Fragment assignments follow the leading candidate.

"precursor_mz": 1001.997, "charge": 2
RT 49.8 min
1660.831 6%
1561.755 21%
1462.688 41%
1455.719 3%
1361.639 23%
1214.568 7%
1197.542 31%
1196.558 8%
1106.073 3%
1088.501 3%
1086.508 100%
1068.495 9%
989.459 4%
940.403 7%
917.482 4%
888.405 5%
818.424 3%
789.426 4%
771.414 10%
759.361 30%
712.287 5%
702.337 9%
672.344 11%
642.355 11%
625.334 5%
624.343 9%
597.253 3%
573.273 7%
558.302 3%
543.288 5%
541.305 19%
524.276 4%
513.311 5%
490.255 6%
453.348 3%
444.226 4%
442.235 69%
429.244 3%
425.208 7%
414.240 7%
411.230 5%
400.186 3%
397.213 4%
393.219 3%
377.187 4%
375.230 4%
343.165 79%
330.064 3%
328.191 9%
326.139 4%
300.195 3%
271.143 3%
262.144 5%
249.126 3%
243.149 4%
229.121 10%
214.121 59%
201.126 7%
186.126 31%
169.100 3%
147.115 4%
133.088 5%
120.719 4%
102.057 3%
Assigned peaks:
147.115,y(1) +K
262.144,y(2) +D
375.230,y(3) +L
490.255,y(4) +D
702.337,y(6) +PD
759.361,y(7) +G
888.405,y(8) +E
989.459,y(9) +T
1086.508,y(10) +P
1214.568,y(11) +Q
1361.639,y(12) +F
1462.688,y(13) +T
1561.755,y(14) +V
1660.831,y(15) +V
214.121,b(2) +NV
343.165,b(3) +E
442.235,b(4) +V
541.305,b(5) +V
642.355,b(6) +T
789.426,b(7) +F
917.482,b(8) +Q
1068.495,y(10)-H2O
1196.558,y(11)-H2O
1197.542,y(11)-NH3
326.139,b(3)-NH3
425.208,b(4)-NH3
524.276,b(5)-NH3
624.343,b(6)-H2O
771.414,b(7)-H2O
186.126,a(2)
414.240,a(4)
513.311,a(5)
201.126,int VT
229.121,int VE
249.126,int TF
300.195,int VVT
328.191,int VEV
377.187,int TFQ
102.057,E immonium
Proposed sequence: NVEVVTFQPTEGPDDLDK - 0.99
PTMs: none | Theoretical neutral mass: 2001.9531 Da | Share of listed intensity explained: 87% | Bond coverage: 15 of 17 | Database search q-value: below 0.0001 | Residues the ladder does not order: N1-V2, P13-D14

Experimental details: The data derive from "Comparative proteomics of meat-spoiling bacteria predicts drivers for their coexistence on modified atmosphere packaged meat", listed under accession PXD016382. Recorded for this sample: material: bacterial cells; medium: meat simulation medium; time: exponential growth phase. Digestion: trypsin. For these measurements the instrument was Q Exactive HF-X and fragmentation was done by HCD.